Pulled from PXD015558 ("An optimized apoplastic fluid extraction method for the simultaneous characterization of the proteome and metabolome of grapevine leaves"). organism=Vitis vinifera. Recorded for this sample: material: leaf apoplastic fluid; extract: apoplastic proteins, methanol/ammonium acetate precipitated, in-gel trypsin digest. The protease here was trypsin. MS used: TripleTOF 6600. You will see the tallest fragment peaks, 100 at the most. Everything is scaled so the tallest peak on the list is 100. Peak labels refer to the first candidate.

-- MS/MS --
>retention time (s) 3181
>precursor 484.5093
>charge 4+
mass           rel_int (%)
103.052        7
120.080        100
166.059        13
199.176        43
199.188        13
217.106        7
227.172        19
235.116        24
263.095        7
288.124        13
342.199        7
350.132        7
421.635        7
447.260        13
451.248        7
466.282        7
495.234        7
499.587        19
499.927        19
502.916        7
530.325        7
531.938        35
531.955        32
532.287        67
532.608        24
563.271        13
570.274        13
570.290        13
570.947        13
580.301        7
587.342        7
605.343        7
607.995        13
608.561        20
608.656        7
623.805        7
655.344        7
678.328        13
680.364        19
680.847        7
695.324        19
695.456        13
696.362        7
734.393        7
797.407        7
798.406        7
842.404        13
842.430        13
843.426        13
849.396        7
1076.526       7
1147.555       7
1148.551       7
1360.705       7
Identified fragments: 466.28 (y_3+), 580.30 (y_4+), 695.32 (y_5+), 842.40 (y_6+), 495.23 (y_7++), 1076.53 (y_8+), 1147.56 (y_9+), 623.81 (y_10++), 680.36 (y_11++), 499.59 (y_12+++), 797.41 (y_13++), 531.94 (y_13+++), 570.29 (y_14+++), 608.00 (y_15+++), 227.17 (b_2+), 342.20 (b_3+), 678.33 (b_12++), 563.27 (y_4-NH3+), 199.18 (a_2+), 235.12 (int(PH)), 263.10 (int(FD)), 447.26 (int(PHLV)), 120.08 (Imm-F), 499.93 (y_12+++ M+1), 1148.55 (y_9+ M+1)
Likeliest peptide: IIDPHLVASFFDNYKR (confidence 99%)
Chemical formula: C91H135N23O24
Precursor mass error: +1.6 ppm
Matched intensity: 55%
Precursor neutral mass: 1934.008 Da
Residues the ladder does not order: Y14-R16